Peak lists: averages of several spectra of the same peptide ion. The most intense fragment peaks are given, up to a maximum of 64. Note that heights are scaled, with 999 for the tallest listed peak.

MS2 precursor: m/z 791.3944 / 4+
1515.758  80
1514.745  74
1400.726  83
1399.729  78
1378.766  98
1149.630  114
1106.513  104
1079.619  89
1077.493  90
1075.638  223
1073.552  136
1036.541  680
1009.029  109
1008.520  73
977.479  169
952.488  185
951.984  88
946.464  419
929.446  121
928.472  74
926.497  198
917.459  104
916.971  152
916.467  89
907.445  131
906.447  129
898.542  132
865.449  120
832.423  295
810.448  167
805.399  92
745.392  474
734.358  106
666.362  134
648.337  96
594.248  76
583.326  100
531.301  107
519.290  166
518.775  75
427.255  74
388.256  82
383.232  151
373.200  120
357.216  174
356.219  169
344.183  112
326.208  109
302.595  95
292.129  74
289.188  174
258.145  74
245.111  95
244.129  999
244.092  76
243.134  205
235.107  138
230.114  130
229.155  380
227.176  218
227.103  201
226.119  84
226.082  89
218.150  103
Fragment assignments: y2 at 218.150, b2 at 235.107, y3 at 289.188, b3 at 292.129, y7++ at 373.200, y4 at 388.256, y5 at 519.290, b6 at 594.248, y6 at 648.337, y7 at 745.392, y8 at 832.423, b17++ at 865.449, y9-NH3 at 929.446, y9 at 946.464
Peptide call: AYGSTNPINVVRATIDGLENMNSPEMVAAK
Probability correct: 90%
Close rivals: none
Molecular formula: C134H220N38O46S2 | Calculated monoisotopic mass: 3161.5485 Da | Explained intensity: 24% | Cleavages seen: 12 of 29 | Protein match: Small ribosomal subunit protein uS5 (rpsE, P0A7W1) | Location: 127-156 | Organism: Escherichia coli

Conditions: Biological source: Escherichia coli. Fragmentation: HCD.